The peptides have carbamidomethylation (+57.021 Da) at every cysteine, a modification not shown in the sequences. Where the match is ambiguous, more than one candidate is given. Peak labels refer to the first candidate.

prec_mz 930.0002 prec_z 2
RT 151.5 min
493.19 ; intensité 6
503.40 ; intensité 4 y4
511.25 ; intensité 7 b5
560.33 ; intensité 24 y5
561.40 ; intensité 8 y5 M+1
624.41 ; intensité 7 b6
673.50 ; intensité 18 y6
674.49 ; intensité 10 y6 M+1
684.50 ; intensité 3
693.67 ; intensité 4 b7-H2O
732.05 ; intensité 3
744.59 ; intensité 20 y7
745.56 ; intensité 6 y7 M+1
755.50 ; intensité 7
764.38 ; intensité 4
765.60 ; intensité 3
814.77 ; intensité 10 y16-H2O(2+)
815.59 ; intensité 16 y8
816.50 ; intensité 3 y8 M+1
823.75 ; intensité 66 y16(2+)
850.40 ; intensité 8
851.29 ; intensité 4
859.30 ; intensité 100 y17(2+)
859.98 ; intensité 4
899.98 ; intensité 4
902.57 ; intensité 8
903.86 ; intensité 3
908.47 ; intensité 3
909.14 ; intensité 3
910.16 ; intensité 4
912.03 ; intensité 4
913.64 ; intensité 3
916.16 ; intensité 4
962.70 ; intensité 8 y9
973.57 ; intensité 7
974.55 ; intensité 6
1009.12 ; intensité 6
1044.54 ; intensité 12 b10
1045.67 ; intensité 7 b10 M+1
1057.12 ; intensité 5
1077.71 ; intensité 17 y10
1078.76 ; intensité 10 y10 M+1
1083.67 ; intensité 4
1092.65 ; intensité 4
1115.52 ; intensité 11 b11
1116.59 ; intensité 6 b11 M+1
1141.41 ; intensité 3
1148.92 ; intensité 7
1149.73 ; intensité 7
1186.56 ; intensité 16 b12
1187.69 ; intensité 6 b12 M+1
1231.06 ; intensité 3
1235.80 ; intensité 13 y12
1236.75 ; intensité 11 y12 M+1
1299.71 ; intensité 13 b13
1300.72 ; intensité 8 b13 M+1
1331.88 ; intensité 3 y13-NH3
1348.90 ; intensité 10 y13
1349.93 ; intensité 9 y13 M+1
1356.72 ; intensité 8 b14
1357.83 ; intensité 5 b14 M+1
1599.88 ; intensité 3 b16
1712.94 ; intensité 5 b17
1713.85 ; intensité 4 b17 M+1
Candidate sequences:
#1 (+43.01)-VAPSILSADFAALGNEIK | 90%
Elemental formula: C83H135N21O27 | Matched intensity: 79% | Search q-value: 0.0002 | From protein: Ribulose-phosphate 3-epimerase (rpe, O34557) | Protein positions: 4-21 | Stretches of unproven order: P3-I5, S7-A8, N15-E16

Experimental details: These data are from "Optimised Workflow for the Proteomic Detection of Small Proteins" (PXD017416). Sample source (organism): Bacillus subtilis subsp. subtilis str. 168. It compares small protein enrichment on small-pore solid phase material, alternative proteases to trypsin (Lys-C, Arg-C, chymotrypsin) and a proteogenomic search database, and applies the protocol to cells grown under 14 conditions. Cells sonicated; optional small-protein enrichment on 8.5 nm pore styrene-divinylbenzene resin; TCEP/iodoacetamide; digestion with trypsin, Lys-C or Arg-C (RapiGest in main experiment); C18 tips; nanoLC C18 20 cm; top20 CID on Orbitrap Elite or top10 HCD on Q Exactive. Proteolysis: trypsin. Note that fragmentation was by CID. MS2 resolution: low (0.5 m/z tolerance).